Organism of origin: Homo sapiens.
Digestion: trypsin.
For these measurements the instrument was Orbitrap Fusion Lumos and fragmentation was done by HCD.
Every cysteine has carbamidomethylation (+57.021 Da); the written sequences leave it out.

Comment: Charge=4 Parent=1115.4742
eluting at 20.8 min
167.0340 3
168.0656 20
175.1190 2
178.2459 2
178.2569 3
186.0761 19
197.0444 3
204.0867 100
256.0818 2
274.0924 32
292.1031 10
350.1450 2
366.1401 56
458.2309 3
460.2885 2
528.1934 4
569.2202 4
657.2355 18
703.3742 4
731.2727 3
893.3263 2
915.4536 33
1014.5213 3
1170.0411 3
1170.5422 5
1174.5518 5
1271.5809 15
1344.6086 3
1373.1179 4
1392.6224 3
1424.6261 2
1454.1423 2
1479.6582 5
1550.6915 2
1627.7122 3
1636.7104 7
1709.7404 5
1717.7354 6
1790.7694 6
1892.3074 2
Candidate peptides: {"GLTFQQNASSMCVPDQDTAIR, glycosylated (about 2118 Da of glycan, composition uncertain), taking the precursor as the M+2 isotope peak": "90%"}
Precursor neutral mass: 4457.868 Da
Explained peaks: 204.0867 oxonium HexNAc | 366.1401 oxonium HexHexNAc | 915.4536 y8+ | 168.0656 oxonium HexNAc-2H2O | 186.0761 oxonium HexNAc-H2O | 1271.5809 Y1++ | 1636.7104 b15+ | 1174.5518 y10+ | 1170.5422 Y0++ iso1 | 1479.6582 y13+ | 1373.1179 Y2++ | 703.3742 y6+ | 528.1934 oxonium Hex2HexNAc | 1014.5213 y9+ | 1392.6224 y12+ | 458.2309 y8++ | 1170.0411 Y0++ | 1344.6086 Y1+Fuc++ | 1424.6261 b13+ | 1454.1423 Y3++ | 460.2885 y4+ | 1550.6915 y14+ | 175.1190 y1+